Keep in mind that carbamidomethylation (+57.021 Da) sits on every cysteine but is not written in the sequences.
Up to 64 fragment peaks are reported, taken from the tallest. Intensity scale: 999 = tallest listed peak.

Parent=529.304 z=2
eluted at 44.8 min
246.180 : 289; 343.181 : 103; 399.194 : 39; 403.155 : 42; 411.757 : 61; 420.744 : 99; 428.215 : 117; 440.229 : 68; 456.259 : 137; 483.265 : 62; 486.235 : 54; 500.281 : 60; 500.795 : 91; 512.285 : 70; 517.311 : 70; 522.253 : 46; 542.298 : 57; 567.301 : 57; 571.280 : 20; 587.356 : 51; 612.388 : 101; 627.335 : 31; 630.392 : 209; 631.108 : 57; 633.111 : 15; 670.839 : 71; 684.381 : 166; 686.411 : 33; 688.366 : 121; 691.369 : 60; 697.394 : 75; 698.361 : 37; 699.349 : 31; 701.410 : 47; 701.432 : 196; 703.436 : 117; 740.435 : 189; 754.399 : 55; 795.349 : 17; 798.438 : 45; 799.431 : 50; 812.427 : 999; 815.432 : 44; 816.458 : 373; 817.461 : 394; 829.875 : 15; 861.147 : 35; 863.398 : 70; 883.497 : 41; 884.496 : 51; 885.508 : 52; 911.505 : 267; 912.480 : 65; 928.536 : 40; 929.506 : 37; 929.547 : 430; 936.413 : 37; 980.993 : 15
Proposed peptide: GALDALRDVK (prob. 99%)
Modified residues: none
Chemical formula: C45H80N14O15
Explained intensity: 63%
Cleavages seen: 9 of 9
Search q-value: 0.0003
Protein match: Fused isobutyryl-CoA mutase (icmF, A0A1J7CIH4)
Species: Flavobacterium johnsoniae
Measured neutral mass: 1056.593 Da
Marked peaks: 246.180 [y2], 517.311 [y4], 630.392 [y5], 701.432 [y6], 816.458 [y7], 929.547 [y8], 500.795 [y9++], 428.215 [b5], 697.394 [b7], 812.427 [b8], 911.505 [b9], 456.259 [b9++], 500.281 [y4-NH3], 612.388 [y5-H2O], 798.438 [y7-H2O], 799.431 [y7-NH3], 883.497 [a9], 817.461 [y7 isotope]

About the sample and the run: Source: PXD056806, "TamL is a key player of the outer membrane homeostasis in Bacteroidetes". Organism of origin: Flavobacterium johnsoniae. Recorded for this sample: medium: CYE medium. Proteolysis: trypsin. MS used: timsTOF Pro.